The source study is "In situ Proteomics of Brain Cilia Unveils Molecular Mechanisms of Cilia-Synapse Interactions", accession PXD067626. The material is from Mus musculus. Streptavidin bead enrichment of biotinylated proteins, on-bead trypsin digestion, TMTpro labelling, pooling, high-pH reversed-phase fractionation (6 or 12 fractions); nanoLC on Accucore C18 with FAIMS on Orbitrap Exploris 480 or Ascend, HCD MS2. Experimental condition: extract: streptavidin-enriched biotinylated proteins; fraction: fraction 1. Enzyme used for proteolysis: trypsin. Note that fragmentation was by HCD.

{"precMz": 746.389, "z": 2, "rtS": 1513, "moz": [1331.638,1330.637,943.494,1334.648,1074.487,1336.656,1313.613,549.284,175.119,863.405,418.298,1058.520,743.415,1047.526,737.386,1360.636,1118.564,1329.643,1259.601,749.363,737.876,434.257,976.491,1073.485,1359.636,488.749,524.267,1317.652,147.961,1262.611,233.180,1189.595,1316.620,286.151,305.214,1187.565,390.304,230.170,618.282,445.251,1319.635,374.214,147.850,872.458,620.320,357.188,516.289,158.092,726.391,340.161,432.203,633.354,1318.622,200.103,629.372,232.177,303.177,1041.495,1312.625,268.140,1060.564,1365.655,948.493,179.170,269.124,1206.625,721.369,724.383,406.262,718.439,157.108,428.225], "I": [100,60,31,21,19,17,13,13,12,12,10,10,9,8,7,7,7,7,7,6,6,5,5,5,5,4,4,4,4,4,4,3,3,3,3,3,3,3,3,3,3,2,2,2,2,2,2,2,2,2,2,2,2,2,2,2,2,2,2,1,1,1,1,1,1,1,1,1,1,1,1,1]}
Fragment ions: y1 = 175.12, y2 = 303.18, y3 = 374.21, y4 = 445.25, y5 = 516.29, y6 = 629.37, y7 = 743.42, y8 = 872.46, y9 = 943.49, y10 = 1058.52, b1 = 434.26, b2 = 549.28, b3 = 620.32, b4 = 749.36, b5 = 863.41, b6 = 976.49, b7 = 1047.53, b8 = 1118.56, b9 = 1189.60, b10 = 1317.65, y1-H2O = 157.11, y1-NH3 = 158.09, y2-NH3 = 286.15, y3-NH3 = 357.19, y4-NH3 = 428.23, y7-NH3 = 726.39, y10-NH3 = 1041.50, a1 = 406.26, a4 = 721.37, a6 = 948.49, p-H2O^2 = 737.39, p-NH3^2 = 737.88, intact tag = 305.21
Proposed peptides:
* [TMTpro]-EDAENLAAAQR (high)
Modified residues: a TMTpro tag on the N-terminus
Molecular formula: C55[13C]7H103N17[15N]2O23
Theoretical neutral mass: 1490.7650 Da
Matched intensity: 34%
Backbone bonds with an ion: 10 of 10
Protein's organism: Mus musculus
Precursor neutral mass: 1490.763 Da
Stretches of unproven order: none